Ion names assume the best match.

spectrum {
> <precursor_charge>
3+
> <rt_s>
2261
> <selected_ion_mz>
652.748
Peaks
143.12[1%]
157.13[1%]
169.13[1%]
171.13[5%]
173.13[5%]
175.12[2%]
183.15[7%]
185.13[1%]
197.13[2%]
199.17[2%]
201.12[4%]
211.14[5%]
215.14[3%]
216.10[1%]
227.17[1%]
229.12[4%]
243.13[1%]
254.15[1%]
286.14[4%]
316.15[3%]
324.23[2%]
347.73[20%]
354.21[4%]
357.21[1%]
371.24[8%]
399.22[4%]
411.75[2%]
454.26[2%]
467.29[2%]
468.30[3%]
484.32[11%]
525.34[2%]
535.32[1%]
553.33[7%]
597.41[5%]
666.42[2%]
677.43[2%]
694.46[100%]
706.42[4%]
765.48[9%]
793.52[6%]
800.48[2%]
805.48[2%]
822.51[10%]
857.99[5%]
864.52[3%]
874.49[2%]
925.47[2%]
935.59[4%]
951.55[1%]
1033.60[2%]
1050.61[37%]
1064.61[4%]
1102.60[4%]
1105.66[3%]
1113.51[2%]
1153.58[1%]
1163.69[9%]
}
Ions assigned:
y(1)	175.12
y(3)	371.24
y(4)	484.32
y(5)	597.41
y(6)	694.46
y(6)^2	347.73
y(7)	793.52
b(2)	197.13
b(6)	553.33
b(8)	765.48
b(9)	822.51
b(10)	935.59
b(11)	1050.61
b(12)	1163.69
y(3)-NH3	354.21
y(4)-NH3	467.29
y(6)-NH3	677.43
b(6)-H2O	535.32
a(2)	169.13
a(6)	525.34
internal SL-CO	173.13
internal PI-CO	183.15
internal SL	201.12
internal PI	211.14
internal IL	227.17
internal ID	229.12
internal PVG	254.15
internal GID	286.14
internal PIL	324.23
internal VGSL	357.21
internal LGID	399.22
internal PVGSL	454.26
ID: VPVGSLVLGIDLVPILPVR
Probability: 0.98
Molecular formula: C93H162N22O23
Calculated monoisotopic mass: 1955.2183 Da
Bonds covered: 12 of 18
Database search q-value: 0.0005

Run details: This sample is of Arabidopsis thaliana origin. The sample was digested using trypsin.